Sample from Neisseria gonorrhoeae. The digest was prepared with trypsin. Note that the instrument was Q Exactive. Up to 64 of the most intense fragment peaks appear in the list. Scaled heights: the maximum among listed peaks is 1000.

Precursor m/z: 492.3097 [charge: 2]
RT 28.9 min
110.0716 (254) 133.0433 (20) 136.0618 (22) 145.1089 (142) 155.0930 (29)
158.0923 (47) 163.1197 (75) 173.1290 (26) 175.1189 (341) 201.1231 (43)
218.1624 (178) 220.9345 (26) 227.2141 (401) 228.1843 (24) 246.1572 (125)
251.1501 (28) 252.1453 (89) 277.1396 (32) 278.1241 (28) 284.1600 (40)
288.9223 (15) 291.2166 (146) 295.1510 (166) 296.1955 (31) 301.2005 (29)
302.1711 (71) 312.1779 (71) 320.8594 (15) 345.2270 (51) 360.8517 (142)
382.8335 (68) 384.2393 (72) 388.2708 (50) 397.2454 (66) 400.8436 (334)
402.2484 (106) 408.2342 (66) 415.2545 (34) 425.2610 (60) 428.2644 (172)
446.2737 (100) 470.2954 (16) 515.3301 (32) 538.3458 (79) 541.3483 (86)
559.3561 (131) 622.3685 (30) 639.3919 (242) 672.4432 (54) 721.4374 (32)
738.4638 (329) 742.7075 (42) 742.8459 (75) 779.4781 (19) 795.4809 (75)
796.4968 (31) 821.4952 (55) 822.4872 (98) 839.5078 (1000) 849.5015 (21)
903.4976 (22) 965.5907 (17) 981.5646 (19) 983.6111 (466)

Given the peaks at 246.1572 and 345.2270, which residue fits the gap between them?
A gap of 99.0698 fits valine (V), residue mass 99.0684.

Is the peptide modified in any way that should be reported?
Yes, an iTRAQ 4-plex tag on the N-terminus.

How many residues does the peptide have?
Peptide length = 7 residues.

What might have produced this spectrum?
(itraq4)-TVTLIHR
Reliability: 0.99
Close rivals: -

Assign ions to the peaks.
  983.6111 precursor
  175.1189 y1
  738.4638 y6
  110.0716 imm. H
  639.3919 y5
  218.1624 a1
  428.2644 b3-H2O
  295.1510 y2-NH3
  145.1089 tag ion
  559.3561 b4
  246.1572 b1
  446.2737 b3
  541.3483 b4-H2O
  538.3458 y4
  312.1779 y2
  408.2342 y3-NH3
  425.2610 y3
  672.4432 b5
  345.2270 b2
  158.0923 y1-NH3
  721.4374 y6-NH3
  622.3685 y5-NH3